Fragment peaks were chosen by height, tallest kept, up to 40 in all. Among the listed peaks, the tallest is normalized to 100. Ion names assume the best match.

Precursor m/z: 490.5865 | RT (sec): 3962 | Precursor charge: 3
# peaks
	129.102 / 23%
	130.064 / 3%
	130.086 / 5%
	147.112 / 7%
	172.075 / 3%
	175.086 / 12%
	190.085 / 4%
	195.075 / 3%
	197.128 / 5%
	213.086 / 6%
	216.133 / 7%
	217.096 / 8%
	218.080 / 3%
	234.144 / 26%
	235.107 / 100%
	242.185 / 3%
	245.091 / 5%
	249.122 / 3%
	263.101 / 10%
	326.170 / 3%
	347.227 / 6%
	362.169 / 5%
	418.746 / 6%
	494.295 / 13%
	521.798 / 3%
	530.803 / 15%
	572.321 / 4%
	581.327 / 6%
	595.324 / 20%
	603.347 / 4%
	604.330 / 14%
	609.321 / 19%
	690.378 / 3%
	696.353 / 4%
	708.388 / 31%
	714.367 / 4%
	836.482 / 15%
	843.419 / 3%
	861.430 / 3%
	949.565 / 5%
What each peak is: y1 +K at 147.112, y2 +S at 234.144, y3 +L at 347.227, y4 +F at 494.295, y5 +D at 609.321, y6 +V at 708.388, y7 +K at 836.482, y7++ at 418.746, y8 +L at 949.565, y10++ +ET[+27.9949] at 604.330, b2 +DF at 263.101, b7 at 861.430, y1-H2O at 129.102, y1-NH3 at 130.086, y2-H2O at 216.133, y6-H2O at 690.378, y9-H2O++ at 530.803, y10-H2O++ at 595.324, b2-H2O at 245.091, b7-H2O at 843.419, a2 at 235.107, int(LK) at 242.185, int(VDF) at 362.169
Call: DFET[+27.9949]LKVDFLSK (confidence 85%)
PTMs: formylation on T4 | Elemental formula: C68H104N14O22 | Monoisotopic mass: 1468.7450 Da | Error: -5.0 ppm | Backbone bonds with an ion: 9 of 11 | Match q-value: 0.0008 | From protein: Glutathione S-transferase class-mu 26 kDa isozyme (P08515) | Neutral mass: 1468.738 Da

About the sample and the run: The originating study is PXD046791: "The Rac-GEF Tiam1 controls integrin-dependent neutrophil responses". Sample species: Mus musculus. GST-Rac1-G15A pull-down on glutathione beads from fMLP-treated neutrophils; short SDS-PAGE, in-gel trypsin digestion, high-pH reversed-phase fractionation into four fractions (Oasis HLB tips); nanoLC-MS/MS on Orbitrap with FAIMS-Pro. Experimental condition: material: neutrophils; treatment: fMLP; bait GST-Rac1-G15A; extract: GST-Rac1-G15A pull-down, high-pH reversed-phase fractions. Digestion was done with trypsin. Data were collected with HCD fragmentation on Orbitrap Fusion Lumos.